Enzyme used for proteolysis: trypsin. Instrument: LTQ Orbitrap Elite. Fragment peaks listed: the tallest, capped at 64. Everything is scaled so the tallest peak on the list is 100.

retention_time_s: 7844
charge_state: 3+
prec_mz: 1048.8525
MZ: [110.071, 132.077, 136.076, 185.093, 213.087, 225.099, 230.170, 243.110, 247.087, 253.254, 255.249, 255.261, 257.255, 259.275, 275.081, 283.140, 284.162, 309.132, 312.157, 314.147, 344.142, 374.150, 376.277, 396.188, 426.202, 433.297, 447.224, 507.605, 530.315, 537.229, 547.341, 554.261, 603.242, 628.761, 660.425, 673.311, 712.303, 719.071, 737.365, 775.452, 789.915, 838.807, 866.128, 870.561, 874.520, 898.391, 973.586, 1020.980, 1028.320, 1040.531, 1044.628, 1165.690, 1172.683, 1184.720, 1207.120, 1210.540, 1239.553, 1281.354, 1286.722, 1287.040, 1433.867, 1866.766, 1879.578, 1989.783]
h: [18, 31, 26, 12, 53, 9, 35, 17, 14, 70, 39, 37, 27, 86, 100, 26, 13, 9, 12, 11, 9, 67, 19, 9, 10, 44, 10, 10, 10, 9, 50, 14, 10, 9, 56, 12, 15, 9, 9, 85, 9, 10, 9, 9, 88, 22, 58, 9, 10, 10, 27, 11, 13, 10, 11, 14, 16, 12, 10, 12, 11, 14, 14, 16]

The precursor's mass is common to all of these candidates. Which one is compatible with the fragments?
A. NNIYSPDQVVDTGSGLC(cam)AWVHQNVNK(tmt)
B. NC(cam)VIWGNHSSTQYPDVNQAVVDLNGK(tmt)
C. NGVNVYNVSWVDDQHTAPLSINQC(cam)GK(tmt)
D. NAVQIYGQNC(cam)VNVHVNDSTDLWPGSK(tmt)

Chosen: B (NC(cam)VIWGNHSSTQYPDVNQAVVDLNGK(tmt)). Matched fragment ions of the b and y series: 1 for A, 13 for B, 2 for C and 1 for D.

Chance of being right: 99%
Ion assignments: 110.071 (immonium H) | 136.076 (immonium Y) | 185.093 (int(PD-CO)) | 213.087 (int(PD)) | 225.099 (int(HS)) | 230.170 (tag ion) | 243.110 (int(NQ)) | 247.087 (a2) | 275.081 (b2) | 309.132 (int(GNH)) | 312.157 (int(PDV)) | 314.147 (int(NQA)) | 374.150 (b3) | 376.277 (y1) | 426.202 (int(PDVN)) | 433.297 (y2) | 530.315 (y3-NH3) | 547.341 (y3) | 554.261 (int(PDVNQ)) | 660.425 (y4) | 673.311 (b5) | 775.452 (y5) | 874.520 (y6) | 973.586 (y7) | 1044.628 (y8) | 1172.683 (y9) | 1286.722 (y10)